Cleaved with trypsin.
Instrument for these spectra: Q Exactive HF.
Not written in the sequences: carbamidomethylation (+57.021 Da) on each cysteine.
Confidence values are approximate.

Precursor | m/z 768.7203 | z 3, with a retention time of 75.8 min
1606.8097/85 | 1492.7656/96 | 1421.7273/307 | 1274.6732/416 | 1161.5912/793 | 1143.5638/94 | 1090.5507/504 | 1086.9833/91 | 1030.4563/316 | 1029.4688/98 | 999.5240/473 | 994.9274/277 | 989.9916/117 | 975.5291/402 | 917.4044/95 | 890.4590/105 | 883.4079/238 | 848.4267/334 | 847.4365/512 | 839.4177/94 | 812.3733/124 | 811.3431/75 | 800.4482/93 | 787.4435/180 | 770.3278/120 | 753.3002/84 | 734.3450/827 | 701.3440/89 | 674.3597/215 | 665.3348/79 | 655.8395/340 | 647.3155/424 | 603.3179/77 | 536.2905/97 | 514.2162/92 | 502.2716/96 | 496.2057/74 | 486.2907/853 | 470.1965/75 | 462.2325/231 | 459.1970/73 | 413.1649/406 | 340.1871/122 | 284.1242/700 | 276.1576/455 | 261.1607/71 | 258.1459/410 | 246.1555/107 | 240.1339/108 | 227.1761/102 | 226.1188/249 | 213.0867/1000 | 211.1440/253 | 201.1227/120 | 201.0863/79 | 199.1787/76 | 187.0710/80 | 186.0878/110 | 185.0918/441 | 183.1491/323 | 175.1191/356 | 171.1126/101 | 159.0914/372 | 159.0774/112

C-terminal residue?
It is lysine (K).

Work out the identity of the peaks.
{"y2 +EK": 276.1576, "y3 +W": 462.2325, "y6 +GGA": 647.3155, "y7 +S": 734.3450, "y8 +I": 847.4365, "y9 +K": 975.5291, "y10 +D": 1090.5507, "y11 +A": 1161.5912, "y12 +I": 1274.6732, "y13 +F": 1421.7273, "y14 +A": 1492.7656, "y15 +N": 1606.8097, "y16++ +A": 839.4177, "y19++ +AET": 989.9916, "b2 +IP": 211.1440, "b8": 812.3733, "b9 +A": 883.4079, "b11 +FI": 1143.5638, "y2-H2O": 258.1459, "a2": 183.1491, "internal-DA-CO": 159.0774, "internal-PD-CO": 185.0918, "internal-AN": 186.0878, "internal-DA": 187.0710, "internal-AE": 201.0863, "internal-IS": 201.1227, "internal-PD": 213.0867, "internal-FI": 261.1607, "internal-PDA": 284.1242, "internal-PDAE": 413.1649, "internal-PDAET": 514.2162, "immonium W": 159.0914}

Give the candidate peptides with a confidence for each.
IPDAETANAFIADKISGGAWEK [99%]

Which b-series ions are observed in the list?
b2, b8, b9 and b11.

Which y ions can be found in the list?
y2, y3, y6, y7, y8, y9, y10, y11, y12, y13, y14, y15, y16 and y19.

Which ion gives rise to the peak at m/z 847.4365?
That's y8 at m/z 847.4365, in other words the last 8 residues (ISGGAWEK), charge 1+.

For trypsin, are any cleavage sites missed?
Missed cleavage count: 1; located after K14.